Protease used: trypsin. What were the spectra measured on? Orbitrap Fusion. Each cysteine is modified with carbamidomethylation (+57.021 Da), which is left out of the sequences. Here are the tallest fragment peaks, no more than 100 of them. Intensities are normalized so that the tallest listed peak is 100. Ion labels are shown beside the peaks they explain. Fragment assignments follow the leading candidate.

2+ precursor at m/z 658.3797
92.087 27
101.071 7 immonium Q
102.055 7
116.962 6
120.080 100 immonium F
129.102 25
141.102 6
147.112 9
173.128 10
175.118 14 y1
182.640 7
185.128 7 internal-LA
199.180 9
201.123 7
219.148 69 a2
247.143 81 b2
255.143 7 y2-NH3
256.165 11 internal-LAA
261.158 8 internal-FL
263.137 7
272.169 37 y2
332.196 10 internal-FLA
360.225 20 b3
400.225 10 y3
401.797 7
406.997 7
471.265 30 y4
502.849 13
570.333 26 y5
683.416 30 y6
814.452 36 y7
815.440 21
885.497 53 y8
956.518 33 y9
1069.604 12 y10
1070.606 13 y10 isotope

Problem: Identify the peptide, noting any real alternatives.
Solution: VFLAAMLVAQPR
Confidence: near certain
Other candidates: nothing close

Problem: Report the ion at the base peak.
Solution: That peak, m/z 120.080, is immonium F: the immonium ion of phenylalanine.

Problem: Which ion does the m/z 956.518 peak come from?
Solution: The ion at m/z 956.518 is y9, corresponding to the last 9 residues (AAMLVAQPR), charge 1+.

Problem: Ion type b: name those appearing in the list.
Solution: b2 and b3.

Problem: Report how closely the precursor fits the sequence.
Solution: The theoretical value, m/z 658.3814, yields a relative error of -2.6 ppm.